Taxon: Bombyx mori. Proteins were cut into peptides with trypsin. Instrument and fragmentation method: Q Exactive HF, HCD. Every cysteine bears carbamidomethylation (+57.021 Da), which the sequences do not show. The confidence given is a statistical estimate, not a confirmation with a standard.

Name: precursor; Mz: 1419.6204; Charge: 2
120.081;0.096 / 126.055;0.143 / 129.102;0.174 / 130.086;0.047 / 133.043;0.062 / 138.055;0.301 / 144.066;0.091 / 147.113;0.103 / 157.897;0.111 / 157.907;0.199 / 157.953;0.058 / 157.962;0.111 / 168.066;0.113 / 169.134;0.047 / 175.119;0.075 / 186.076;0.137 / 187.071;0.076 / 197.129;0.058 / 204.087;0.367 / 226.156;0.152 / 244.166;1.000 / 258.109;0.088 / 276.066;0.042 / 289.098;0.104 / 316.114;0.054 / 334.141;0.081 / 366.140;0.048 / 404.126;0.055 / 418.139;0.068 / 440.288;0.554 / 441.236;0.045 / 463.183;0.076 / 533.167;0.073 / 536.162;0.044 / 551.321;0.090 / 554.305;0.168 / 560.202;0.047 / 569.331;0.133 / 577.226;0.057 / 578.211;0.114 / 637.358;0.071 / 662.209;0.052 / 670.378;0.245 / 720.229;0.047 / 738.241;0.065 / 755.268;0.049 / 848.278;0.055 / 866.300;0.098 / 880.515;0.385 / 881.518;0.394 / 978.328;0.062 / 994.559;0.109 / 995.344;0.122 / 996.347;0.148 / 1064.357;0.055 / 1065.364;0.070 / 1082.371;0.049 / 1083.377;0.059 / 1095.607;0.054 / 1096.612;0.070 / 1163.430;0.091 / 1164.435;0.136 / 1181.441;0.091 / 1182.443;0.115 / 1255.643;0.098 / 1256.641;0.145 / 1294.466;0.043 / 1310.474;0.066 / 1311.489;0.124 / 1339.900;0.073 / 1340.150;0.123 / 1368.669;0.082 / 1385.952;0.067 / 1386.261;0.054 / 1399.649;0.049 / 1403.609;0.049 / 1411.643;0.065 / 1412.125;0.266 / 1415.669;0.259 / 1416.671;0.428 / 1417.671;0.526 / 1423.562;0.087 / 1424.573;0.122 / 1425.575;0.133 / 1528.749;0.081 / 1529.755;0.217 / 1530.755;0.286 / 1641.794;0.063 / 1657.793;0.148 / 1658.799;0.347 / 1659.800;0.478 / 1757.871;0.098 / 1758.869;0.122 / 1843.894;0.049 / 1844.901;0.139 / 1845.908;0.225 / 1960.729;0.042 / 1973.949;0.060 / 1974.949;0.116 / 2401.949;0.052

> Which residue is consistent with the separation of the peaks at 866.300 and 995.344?
The spacing comes out at 129.044. That corresponds to glutamate (E), residue mass 129.043.

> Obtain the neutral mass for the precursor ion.
Computed: 2837.226 Da. Method: (m/z − 1.00728) × 2.

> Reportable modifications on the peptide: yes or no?
Negative.

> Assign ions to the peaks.
* 120.08 = imm(F)
* 129.10 = y1-H2O
* 130.09 = y1-NH3
* 133.04 = imm(C(cam))
* 147.11 = y1
* 226.16 = y2-H2O
* 244.17 = y2
* 316.11 = internal-GEE
* 334.14 = b3
* 404.13 = internal-DCQ
* 418.14 = internal-CQE
* 440.29 = y4
* 441.24 = internal-PITE
* 463.18 = b4
* 533.17 = internal-EDCQ
* 536.16 = internal-CCTN
* 551.32 = y5-H2O
* 560.20 = b5-H2O
* 569.33 = y5
* 578.21 = b5
* 637.36 = internal-PITEPV
* 670.38 = y6
* 720.23 = b6-H2O
* 738.24 = b6
* 866.30 = b7
* 880.52 = y8
* 881.52 = y8 iso1
* 994.56 = y9
* 995.34 = b8
* 996.35 = b8 iso1
* 1064.36 = b9-H2O
* 1065.36 = b9-H2O iso1
* 1082.37 = b9
* 1083.38 = b9 iso1
* 1095.61 = y10
* 1096.61 = y10 iso1
* 1163.43 = b10-H2O
* 1181.44 = b10
* 1182.44 = b10 iso1
* 1255.64 = y11
* 1256.64 = y11 iso1
* 1415.67 = y12
* 1416.67 = y12 iso1
* 1417.67 = y12 iso2
* 1423.56 = b12
* 1424.57 = b12 iso1
* 1425.58 = b12 iso2
* 1528.75 = y13
* 1657.79 = y14
* 1843.89 = y16

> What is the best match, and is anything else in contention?
FGEEDCQESVEICCTNPITEPVPK, 99%

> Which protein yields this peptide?
Phenoloxidase-activating factor 2 (733001, Q1HPQ5), residues 97 to 120.

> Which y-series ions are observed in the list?
y1, y2, y4, y5, y6, y8, y9, y10, y11, y12, y13, y14 and y16.

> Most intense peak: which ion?
At m/z 244.166 the ion is y2, which denotes the last 2 residues (PK), charge 1+.

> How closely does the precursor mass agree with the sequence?
The deviation from the calculated m/z of 1419.6170 is +2.4 ppm.